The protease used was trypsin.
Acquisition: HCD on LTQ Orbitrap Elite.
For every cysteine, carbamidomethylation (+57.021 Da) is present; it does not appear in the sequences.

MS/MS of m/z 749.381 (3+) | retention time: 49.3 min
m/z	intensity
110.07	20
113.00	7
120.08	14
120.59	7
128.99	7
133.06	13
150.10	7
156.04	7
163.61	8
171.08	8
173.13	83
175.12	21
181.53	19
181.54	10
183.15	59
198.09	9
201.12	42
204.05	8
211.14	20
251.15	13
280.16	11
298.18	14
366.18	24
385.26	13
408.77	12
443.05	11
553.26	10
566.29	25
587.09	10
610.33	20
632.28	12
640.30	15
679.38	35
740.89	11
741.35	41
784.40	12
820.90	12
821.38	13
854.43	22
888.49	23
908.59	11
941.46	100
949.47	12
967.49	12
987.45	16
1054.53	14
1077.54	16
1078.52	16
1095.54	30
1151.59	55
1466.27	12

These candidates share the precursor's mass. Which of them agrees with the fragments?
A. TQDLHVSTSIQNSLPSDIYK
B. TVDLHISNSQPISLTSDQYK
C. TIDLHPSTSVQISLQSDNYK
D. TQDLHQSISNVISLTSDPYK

Final answer: B, TVDLHISNSQPISLTSDQYK. Matched b and y ions: 0 for A, 13 for B, 0 for C and 0 for D.

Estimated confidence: 99%
Fragment annotation: y8 = 941.46; a2 = 173.13; internal PI-CO = 183.15; y10 = 1151.59; b2 = 201.12; y6 = 741.35; b6 = 679.38; b10 = 1095.54; b5 = 566.29; internal DLH = 366.18; y7 = 854.43; immonium H = 110.07; internal PI = 211.14; b10-NH3 = 1078.52; b10-H2O = 1077.54; y5 = 640.30; internal PIS = 298.18; y9 = 1054.53; b9-H2O = 949.47; b9 = 967.49; y14 2+ = 784.40; internal PIS-H2O = 280.16; y4 = 553.26